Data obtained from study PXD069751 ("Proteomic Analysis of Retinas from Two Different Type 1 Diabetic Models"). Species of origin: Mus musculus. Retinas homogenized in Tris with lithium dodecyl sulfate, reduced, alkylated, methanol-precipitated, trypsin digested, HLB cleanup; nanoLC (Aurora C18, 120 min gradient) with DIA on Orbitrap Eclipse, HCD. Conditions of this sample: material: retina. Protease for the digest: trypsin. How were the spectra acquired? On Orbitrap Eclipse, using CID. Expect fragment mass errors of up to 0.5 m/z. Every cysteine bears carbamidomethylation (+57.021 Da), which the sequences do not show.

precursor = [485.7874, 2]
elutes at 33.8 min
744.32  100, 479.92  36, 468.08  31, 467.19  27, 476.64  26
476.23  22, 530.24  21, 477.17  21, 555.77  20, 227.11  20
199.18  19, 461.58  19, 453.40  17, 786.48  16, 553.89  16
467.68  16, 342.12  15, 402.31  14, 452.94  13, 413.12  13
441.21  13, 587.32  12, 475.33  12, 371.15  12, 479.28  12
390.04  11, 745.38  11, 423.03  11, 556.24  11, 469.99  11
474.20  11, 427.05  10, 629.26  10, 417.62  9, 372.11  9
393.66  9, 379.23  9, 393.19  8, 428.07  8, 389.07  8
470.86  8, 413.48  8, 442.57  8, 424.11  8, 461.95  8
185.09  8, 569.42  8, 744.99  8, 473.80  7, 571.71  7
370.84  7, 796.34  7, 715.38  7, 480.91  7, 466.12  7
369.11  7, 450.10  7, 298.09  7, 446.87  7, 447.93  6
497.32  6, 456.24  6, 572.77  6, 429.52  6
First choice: LLDVQNIR 0.99
Modifications: none
Elemental formula: C42H75N13O13
Monoisotopic mass: 969.5607 Da
Error: -0.5 ppm
Explained intensity: 29%
Backbone bonds with an ion: 5 of 7
Organism: Mus musculus
Peak labels:
a2	199.18
b2	227.11
b3	342.12
y3	402.31
b4	441.21
prec-H2O²⁺	476.64
y4	530.24
b5	569.42
y5	629.26
y6	744.32
b7	796.34